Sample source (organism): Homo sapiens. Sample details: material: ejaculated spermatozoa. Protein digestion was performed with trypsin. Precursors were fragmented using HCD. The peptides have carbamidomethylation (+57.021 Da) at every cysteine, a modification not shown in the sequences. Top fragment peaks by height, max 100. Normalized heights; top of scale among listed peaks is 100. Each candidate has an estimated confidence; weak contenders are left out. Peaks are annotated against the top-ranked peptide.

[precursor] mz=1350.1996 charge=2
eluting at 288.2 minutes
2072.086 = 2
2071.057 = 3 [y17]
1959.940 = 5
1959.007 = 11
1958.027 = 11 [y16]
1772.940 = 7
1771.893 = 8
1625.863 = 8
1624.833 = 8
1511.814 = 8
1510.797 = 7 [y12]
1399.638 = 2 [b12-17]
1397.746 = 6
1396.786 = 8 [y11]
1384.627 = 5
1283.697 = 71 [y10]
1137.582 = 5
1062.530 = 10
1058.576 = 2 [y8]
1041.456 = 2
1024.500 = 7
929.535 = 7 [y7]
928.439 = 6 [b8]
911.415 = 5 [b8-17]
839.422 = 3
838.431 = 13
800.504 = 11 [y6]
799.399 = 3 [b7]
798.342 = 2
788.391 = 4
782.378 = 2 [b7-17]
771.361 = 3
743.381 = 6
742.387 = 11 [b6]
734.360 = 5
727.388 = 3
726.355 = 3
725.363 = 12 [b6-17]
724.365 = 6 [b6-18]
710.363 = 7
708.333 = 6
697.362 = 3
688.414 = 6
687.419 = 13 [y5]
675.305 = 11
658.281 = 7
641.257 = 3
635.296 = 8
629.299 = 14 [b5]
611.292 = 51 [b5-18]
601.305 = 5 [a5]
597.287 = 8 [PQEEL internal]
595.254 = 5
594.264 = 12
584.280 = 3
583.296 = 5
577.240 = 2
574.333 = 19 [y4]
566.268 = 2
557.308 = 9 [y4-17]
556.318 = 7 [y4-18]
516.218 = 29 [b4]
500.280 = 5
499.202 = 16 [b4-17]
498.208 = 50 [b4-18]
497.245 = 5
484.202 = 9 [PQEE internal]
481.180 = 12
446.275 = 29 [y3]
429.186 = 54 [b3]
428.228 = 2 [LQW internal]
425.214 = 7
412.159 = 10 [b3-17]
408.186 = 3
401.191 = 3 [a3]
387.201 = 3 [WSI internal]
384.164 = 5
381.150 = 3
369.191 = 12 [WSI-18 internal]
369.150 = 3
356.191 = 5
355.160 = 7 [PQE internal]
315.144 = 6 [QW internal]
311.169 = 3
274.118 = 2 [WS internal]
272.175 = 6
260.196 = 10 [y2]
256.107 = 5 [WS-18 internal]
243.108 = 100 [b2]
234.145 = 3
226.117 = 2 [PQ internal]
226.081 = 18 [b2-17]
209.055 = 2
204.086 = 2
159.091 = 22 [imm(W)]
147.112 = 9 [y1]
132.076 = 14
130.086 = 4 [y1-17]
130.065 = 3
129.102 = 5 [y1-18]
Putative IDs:
* NQWSIIGEFNNLPQEELLQWIK - very high
Modified residues: none
Theoretical neutral mass: 2698.3755 Da
Error: +3.4 ppm